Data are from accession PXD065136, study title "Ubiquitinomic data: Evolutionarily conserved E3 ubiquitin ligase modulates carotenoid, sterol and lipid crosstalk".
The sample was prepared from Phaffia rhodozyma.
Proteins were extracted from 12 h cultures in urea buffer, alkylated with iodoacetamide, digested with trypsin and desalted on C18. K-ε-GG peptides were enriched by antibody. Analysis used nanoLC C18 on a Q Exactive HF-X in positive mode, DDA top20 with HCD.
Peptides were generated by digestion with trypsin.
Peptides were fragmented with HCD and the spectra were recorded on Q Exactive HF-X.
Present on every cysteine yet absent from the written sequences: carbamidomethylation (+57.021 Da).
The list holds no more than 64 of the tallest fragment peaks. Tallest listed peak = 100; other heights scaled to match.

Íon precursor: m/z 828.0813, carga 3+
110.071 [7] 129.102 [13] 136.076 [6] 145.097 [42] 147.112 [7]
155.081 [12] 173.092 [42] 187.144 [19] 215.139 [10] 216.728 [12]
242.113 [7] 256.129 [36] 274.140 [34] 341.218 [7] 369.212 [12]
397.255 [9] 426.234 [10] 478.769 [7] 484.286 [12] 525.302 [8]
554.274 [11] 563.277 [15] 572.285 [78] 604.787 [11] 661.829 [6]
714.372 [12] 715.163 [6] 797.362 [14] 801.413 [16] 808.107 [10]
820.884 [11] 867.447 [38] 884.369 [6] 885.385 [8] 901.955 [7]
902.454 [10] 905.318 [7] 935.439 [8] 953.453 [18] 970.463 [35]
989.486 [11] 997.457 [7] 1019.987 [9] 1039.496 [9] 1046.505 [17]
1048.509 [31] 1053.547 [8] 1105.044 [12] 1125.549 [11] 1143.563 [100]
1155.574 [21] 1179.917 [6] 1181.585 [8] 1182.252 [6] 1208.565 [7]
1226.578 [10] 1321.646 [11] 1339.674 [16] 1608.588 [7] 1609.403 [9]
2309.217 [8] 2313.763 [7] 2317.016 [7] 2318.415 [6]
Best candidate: TATLGVGLEHCSLPGSTSTESHLK [confident, 99%]
Formula: C104H172N30O38S
Mass error: +2.1 ppm
Share of listed intensity explained: 75%
Bond coverage: 17 of 23
Precursor neutral mass: 2481.222 Da
Residues the ladder does not order: T1-A2, G7-E9, H10-S12, H22-L23
Peaks accounted for: y11 at 1143.56 | y11++ at 572.29 | b2 at 173.09 | a2 at 145.10 | b3-H2O at 256.13 | y18++ at 970.46 | b3 at 274.14 | y20++ at 1048.51 | y22++ at 1155.57 | internal TL-CO at 187.14 | y10 at 1046.51 | y7 at 801.41 | b13 at 1339.67 | y11-H2O++ at 563.28 | y1-H2O at 129.10 | y4 at 484.29 | b4-H2O at 369.21 | y21++ at 1105.04 | b2-H2O at 155.08 | y6 at 714.37 | y15++ at 820.88 | y11-H2O at 1125.55 | y9 at 989.49 | b12-H2O++ at 604.79 | b13-H2O at 1321.65 | b5-H2O at 426.23 | b12 at 1226.58 | internal TL at 215.14 | y8 at 902.45 | y3 at 397.26 | y19++ at 1019.99 | y20-H2O++ at 1039.50 | b19++ at 935.44 | b6-H2O at 525.30 | y1 at 147.11 | H immonium at 110.07 | b12-H2O at 1208.57 | internal PGS at 242.11